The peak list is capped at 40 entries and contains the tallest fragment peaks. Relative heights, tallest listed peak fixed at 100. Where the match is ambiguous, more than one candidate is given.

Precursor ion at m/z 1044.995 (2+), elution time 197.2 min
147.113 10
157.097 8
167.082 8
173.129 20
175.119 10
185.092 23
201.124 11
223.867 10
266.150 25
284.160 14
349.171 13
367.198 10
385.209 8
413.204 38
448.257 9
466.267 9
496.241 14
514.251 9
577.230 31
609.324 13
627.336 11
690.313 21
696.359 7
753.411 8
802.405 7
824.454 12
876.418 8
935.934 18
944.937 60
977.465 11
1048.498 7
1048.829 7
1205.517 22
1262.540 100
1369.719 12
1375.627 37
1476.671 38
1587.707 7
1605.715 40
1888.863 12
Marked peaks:
147.113: y(1) +K
349.171: y(3) +SD
577.230: y(4) +C(nem)
690.313: y(5) +I
876.418: y(7) +SV
977.465: y(8) +T
1205.517: y(9) +C(nem)
1262.540: y(10) +G
1375.627: y(11) +L
1476.671: y(12) +T
1605.715: y(13) +E
1888.863: y(16) +PSV
944.937: y(16)²⁺
201.124: b(2) +SL
385.209: b(4) +PS
1587.707: y(13)-H2O
935.934: y(16)-H2O²⁺
367.198: b(4)-H2O
466.267: b(5)-H2O
696.359: b(7)-H2O
173.129: a(2)
157.097: int. PS-CO
167.082: int. PS-H2O
185.092: int. PS
266.150: int. PSV-H2O
284.160: int. PSV
413.204: int. PSVE
514.251: int. PSVET
627.336: int. PSVETL
Assignment: SLPSVETLGC(nem)TSVIC(nem)SDK (prob. 0.99)
Bonds covered: 13 of 17
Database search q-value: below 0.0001
Protein match: Calcium-transporting ATPase sarcoplasmic/endoplasmic reticulum type (SERCA, P22700)
Residues: 335-352
Taxon: Drosophila melanogaster
Precursor neutral mass: 2087.975 Da
Residues whose order the peaks leave open: S1-L2, P3-S4, S12-V13, S16-D17

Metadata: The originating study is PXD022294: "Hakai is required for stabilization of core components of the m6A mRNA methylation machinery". Taxonomy: Drosophila melanogaster. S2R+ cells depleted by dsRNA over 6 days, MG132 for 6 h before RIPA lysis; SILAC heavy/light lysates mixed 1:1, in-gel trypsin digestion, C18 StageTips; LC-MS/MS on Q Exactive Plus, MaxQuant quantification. Experimental condition: strain: S2R+; material: cells; genotype: control knockdown (lacZ dsRNA). Digested with trypsin. Fragment spectra were generated by HCD and measured on Q Exactive Plus.